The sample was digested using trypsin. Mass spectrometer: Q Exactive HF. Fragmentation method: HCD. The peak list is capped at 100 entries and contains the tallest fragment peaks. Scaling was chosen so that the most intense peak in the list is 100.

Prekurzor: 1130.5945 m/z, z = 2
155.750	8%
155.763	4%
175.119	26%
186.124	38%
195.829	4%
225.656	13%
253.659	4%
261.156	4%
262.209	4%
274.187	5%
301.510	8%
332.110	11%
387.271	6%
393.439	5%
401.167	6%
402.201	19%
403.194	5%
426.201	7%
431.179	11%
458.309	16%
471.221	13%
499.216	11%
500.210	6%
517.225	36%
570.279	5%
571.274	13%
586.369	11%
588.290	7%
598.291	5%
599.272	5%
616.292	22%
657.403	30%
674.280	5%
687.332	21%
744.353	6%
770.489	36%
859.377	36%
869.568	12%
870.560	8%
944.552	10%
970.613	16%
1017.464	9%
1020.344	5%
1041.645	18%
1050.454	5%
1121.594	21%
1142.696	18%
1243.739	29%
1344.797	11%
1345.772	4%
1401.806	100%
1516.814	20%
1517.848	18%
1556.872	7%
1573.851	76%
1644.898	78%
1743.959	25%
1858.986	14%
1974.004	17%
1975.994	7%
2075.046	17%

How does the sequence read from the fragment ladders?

Charge 2+ and m/z 1130.5945 put the neutral mass of the precursor at 2259.174 Da.

From a start of water plus a proton (19.018), the y ions read from the C-terminal end:
y1 175.119: +156.101 = R
y2 274.187: +99.068 = V
y3 387.271: +113.084 = L/I
y4 458.309: +71.038 = A
y5 586.369: +128.060 = Q
y6 657.403: +71.034 = A
y7 770.489: +113.086 = L/I
y8 869.568: +99.079 = V
y9 970.613: +101.045 = T
y10 1041.645: +71.032 = A
y11 1142.696: +101.051 = T
y12 1243.739: +101.043 = T
y13 1344.797: +101.058 = T
y14 1401.806: +57.009 = G
y15 1516.814: +115.008 = D
y16 1573.851: +57.037 = G
y17 1644.898: +71.047 = A
y18 1743.959: +99.061 = V
y19 1858.986: +115.027 = D
y20 1974.004: +115.018 = D
y21 2075.046: +101.042 = T
Remainder from the last y ion to MH+: 185.14 = K with the terminal +57.02

Start at 1.007 (a proton) and follow the b series from the N-terminus:
b1 186.124: +185.117 = K with the terminal +57.02
b3 402.201: +216.077 = possibly D + T, or E + S (order not shown)
b4 517.225: +115.024 = D
b5 616.292: +99.067 = V
b6 687.332: +71.040 = A
b7 744.353: +57.021 = G
b8 859.377: +115.024 = D
b10 1017.464: +158.087 = possibly A + S, or G + T (order not shown)

Calculated mass 2259.171 Da; matched peptide [Carbamidomethyl]-KTDDVAGDGTTTATVLAQALVR. Telling L from I takes more than these masses.

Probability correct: 0.90
Assigned peaks: 175.119 (y1); 186.124 (b1); 274.187 (y2); 332.110 (TDD internal); 387.271 (y3); 401.167 (DDVA internal); 402.201 (b3); 431.179 (TDDV internal); 458.309 (y4); 499.216 (b4-H2O); 517.225 (b4); 586.369 (y5); 598.291 (b5-H2O); 599.272 (b5-NH3); 616.292 (b5); 657.403 (y6); 687.332 (b6); 744.353 (b7); 770.489 (y7); 859.377 (b8); 869.568 (y8); 970.613 (y9); 1017.464 (b10); 1041.645 (y10); 1121.594 (prec-H2O^2+); 1142.696 (y11); 1243.739 (y12); 1344.797 (y13); 1401.806 (y14); 1516.814 (y15); 1573.851 (y16); 1644.898 (y17); 1743.959 (y18); 1858.986 (y19); 1974.004 (y20); 2075.046 (y21)